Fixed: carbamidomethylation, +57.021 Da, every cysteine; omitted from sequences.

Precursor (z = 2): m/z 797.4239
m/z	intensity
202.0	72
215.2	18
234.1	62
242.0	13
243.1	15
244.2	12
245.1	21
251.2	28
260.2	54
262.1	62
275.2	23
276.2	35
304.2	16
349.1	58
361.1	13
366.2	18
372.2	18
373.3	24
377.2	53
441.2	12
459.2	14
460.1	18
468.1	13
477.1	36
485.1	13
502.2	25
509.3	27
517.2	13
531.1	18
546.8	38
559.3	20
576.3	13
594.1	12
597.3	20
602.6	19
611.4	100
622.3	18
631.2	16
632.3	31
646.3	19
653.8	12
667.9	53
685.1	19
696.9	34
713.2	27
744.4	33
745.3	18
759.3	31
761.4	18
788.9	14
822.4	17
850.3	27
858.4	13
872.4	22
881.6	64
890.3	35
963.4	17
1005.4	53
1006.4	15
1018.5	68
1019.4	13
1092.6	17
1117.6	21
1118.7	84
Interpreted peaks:
202.0 → b2
242.0 → y2-H2O
243.1 → y2-NH3
260.2 → y2
349.1 → b3
373.3 → y3
441.2 → y7 2+
459.2 → b4-H2O
460.1 → b4-NH3
477.1 → b4
502.2 → y4
546.8 → b9 2+
559.3 → b5-NH3 or y9 2+
576.3 → b5
611.4 → b10 2+
631.2 → y5
667.9 → b11 2+
696.9 → y11 2+
713.2 → b6
744.4 → y6
745.3 → y6 isotope
850.3 → b7
881.6 → y7
963.4 → b8
1018.5 → y8
1019.4 → y8 isotope
1092.6 → b9
1117.6 → y9
Candidates, best first:
#1 SNFQVHHLEELLK [99%]
Modifications: none; Formula: C72H112N20O21; Monoisotopic mass: 1592.8311 Da; Mass error: +1.4 ppm; Share of listed intensity explained: 50%; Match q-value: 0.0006; Organism: Bacillus subtilis; Measured neutral mass: 1592.833 Da; Cleavage: one end was not made by the enzyme

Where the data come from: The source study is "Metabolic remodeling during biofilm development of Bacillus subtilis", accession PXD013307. The sample analysed here came from Bacillus subtilis subsp. subtilis NCIB 3610 = ATCC 6051 = DSM 10. Conditions of this sample: strain: NCIB 3610; material: pellicle biofilm cells; time: 28 h. Digestion enzyme: trypsin. The technique used to fragment the peptides was HCD. The fragment scans are low resolution (about ±0.5 m/z).